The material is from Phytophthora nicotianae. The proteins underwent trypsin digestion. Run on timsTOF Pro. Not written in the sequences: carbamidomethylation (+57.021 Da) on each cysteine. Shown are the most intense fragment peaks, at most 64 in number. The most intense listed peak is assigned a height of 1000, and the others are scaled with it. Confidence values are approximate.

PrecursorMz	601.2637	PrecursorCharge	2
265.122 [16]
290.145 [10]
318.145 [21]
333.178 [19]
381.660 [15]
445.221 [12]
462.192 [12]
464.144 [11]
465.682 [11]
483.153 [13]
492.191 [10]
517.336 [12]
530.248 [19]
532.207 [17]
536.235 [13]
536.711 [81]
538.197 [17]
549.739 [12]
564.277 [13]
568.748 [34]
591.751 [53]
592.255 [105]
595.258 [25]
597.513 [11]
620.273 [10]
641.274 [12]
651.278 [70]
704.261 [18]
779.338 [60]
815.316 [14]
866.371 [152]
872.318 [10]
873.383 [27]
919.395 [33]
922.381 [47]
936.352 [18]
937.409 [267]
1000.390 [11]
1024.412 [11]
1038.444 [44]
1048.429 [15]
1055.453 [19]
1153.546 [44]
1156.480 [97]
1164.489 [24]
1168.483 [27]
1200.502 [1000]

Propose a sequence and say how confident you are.
YTASQSCAADK
Est. probability: 0.99

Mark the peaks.
b2 = 265.122; b3-H2O = 318.145; y3 = 333.178; y7-NH3 2+ = 381.660; p-H2O 2+ = 592.255; b6-H2O = 620.273; y6 = 651.278; y7 = 779.338; y8 = 866.371; y9-H2O = 919.395; b9-H2O = 922.381; y9 = 937.409

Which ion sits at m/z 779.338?
The identity of the m/z 779.338 peak is y7: the last 7 residues (QSCAADK), charge 1+.